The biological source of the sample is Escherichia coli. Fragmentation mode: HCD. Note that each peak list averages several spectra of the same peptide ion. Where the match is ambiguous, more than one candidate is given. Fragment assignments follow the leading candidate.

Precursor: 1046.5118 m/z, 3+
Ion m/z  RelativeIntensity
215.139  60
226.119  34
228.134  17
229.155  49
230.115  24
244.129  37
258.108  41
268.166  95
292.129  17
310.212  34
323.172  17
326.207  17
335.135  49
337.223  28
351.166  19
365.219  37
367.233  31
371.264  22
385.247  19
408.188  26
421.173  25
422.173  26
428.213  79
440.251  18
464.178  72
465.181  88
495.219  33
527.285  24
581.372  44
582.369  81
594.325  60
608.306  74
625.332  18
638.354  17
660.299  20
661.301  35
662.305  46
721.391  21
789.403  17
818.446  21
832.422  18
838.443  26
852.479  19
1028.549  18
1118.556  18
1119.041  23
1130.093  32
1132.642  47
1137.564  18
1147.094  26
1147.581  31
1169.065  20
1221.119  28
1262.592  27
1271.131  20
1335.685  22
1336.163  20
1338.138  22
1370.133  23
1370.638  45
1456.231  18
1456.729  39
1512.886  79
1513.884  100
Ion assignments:
351.17  y(3)
408.19  y(4)
1118.56  y(21)(2+)
1169.07  y(22)(2+)
1370.13  y(25)(2+)
215.14  b(2)
1338.14  y(25)-64(2+)
268.17  b(3)-18
1028.55  b(19)-18(2+)
1119.04  y(21)(2+) iso1
1370.64  y(25)(2+) iso1
Candidate: LTAITDWTAENVHHAIQATADELEVGM(ox)GK [weak]